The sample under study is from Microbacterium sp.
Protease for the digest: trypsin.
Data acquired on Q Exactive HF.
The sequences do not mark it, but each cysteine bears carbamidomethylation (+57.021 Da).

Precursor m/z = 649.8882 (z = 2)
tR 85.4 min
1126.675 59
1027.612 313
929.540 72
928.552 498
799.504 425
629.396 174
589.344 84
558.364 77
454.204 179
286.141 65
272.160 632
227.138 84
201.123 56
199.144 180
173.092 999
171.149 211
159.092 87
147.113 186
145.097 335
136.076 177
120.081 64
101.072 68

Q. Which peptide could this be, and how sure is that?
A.
  TAVVEGLAQAIVK [0.99]

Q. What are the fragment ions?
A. {"101.072": "imm(Q)", "145.097": "a2+", "147.113": "y1+", "171.149": "internal VV-CO", "173.092": "b2+", "199.144": "internal VV", "272.160": "b3+", "286.141": "internal VEG", "558.364": "y5+", "629.396": "y6+", "799.504": "y8+", "928.552": "y9+", "1027.612": "y10+", "1126.675": "y11+"}

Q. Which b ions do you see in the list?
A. b2 and b3.

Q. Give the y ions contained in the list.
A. y1, y5, y6, y8, y9, y10 and y11.

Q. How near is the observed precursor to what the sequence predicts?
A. The m/z calculates to 649.8876, so the error is +1.0 ppm.

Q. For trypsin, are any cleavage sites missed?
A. No site was missed.